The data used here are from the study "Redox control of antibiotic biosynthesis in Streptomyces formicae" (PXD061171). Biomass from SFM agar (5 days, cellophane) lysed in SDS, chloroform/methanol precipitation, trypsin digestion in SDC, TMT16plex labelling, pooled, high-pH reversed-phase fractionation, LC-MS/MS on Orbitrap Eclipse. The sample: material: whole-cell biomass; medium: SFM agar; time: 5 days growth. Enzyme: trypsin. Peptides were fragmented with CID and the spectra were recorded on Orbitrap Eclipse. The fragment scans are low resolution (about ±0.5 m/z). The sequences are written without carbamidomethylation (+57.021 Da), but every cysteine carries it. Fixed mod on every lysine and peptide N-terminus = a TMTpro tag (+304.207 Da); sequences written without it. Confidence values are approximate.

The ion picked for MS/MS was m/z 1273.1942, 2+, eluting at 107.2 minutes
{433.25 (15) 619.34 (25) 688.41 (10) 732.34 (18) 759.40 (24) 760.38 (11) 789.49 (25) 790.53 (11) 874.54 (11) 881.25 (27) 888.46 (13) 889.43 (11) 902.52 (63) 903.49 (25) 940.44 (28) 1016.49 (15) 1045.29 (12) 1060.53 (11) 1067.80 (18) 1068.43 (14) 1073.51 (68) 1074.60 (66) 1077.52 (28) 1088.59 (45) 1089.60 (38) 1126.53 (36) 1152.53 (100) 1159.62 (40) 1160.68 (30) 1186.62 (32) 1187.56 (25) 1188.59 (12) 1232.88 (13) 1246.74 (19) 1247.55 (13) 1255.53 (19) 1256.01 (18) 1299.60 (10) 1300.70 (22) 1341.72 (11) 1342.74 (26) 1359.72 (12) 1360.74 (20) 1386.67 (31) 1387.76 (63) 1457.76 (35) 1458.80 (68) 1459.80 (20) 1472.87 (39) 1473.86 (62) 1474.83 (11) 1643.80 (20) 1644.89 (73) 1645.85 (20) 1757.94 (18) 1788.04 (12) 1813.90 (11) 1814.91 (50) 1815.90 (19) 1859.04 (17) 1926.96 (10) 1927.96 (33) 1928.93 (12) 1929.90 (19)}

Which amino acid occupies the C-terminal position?
Arginine (R).

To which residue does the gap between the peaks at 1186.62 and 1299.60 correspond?
The gap comes to 112.98. The residue that fits is leucine or isoleucine (L/I), residue mass 113.08.

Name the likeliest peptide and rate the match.
QGELGLWASLLGQEAAQIGSGR
Estimated probability: 99%

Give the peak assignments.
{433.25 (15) [b1] 619.34 (25) [b3] 688.41 (10) [y7] 732.34 (18) [b4] 759.40 (24) [y8] 760.38 (11) [y8 isotope] 789.49 (25) [b5] 790.53 (11) [b5 isotope] 874.54 (11) [a6] 881.25 (27) [?] 888.46 (13) [y9] 889.43 (11) [?] 902.52 (63) [b6] 903.49 (25) [b6 isotope] 940.44 (28) [?] 1016.49 (15) [y10] 1045.29 (12) [?] 1060.53 (11) [a7] 1067.80 (18) [?] 1068.43 (14) [?] 1073.51 (68) [y11] 1074.60 (66) [?] 1077.52 (28) [?] 1088.59 (45) [b7] 1089.60 (38) [b7 isotope] 1126.53 (36) [?] 1152.53 (100) [?] 1159.62 (40) [b8] 1160.68 (30) [b8 isotope] 1186.62 (32) [y12] 1187.56 (25) [y12 isotope] 1188.59 (12) [?] 1232.88 (13) [?] 1246.74 (19) [b9] 1247.55 (13) [b9 isotope] 1255.53 (19) [?] 1256.01 (18) [?] 1299.60 (10) [y13] 1300.70 (22) [?] 1341.72 (11) [b10-H2O] 1342.74 (26) [b10-NH3] 1359.72 (12) [b10] 1360.74 (20) [?] 1386.67 (31) [y14] 1387.76 (63) [?] 1457.76 (35) [y15] 1458.80 (68) [?] 1459.80 (20) [?] 1472.87 (39) [b11] 1473.86 (62) [?] 1474.83 (11) [?] 1643.80 (20) [y16] 1644.89 (73) [?] 1645.85 (20) [?] 1757.94 (18) [?] 1788.04 (12) [?] 1813.90 (11) [y18] 1814.91 (50) [?] 1815.90 (19) [?] 1859.04 (17) [?] 1926.96 (10) [y19] 1927.96 (33) [?] 1928.93 (12) [?] 1929.90 (19) [?]}

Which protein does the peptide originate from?
Pyruvate dehydrogenase (Acetyl-transferring) E1 component subunit alpha (pdhA, A0ABY3WCA3), residues 100 to 121 (shared; other genes: 1).